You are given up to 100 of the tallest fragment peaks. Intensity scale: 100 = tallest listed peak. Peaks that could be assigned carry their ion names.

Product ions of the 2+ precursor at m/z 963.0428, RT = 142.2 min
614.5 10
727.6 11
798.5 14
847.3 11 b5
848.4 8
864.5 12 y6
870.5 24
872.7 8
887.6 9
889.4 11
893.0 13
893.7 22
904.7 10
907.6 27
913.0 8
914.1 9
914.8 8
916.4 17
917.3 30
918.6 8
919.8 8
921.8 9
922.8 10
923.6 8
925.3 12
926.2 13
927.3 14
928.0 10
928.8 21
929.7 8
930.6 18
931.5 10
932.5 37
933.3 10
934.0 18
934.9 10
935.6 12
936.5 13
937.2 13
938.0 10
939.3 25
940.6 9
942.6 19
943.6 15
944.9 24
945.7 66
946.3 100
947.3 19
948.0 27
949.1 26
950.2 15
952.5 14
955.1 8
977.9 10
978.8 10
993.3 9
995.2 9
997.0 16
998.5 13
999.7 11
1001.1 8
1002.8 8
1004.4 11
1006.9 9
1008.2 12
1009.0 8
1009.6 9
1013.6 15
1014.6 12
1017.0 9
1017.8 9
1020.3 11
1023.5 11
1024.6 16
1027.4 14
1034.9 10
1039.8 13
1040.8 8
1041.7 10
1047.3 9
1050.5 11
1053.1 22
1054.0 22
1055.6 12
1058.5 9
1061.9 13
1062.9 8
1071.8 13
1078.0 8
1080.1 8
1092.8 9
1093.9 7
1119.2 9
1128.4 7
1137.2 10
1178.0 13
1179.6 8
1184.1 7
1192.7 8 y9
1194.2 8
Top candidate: [+229.1629]-MMQINLTGFLNGK[+229.1629]
How sure: 90%
Elemental formula: C80[13C]8H147N19[15N]2O22S2; Error: +1.6 ppm; Intensity explained: 2%; Taxon: Homo sapiens

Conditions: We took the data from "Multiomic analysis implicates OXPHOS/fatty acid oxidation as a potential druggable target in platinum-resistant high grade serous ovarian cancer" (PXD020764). The origin of the sample is Homo sapiens. Cell lysates digested, acetyl-lysine peptides enriched with an antibody, TMT-10plex labelled with a pooled bridge channel, analysed by LC-MS/MS on an Orbitrap Fusion. Experimental condition: material: cells; health: high grade serous ovarian cancer; extract: acetyl-lysine peptide enrichment (acetylome); multiplexed conditions: cell line pairs (platinum-sensitive and resistant), carboplatin 8 h, 24 h or vehicle, plus bridge channel. Protein cleavage by trypsin. Note that the data were acquired on Orbitrap Fusion with CID fragmentation. Expect fragment mass errors of up to 0.5 m/z.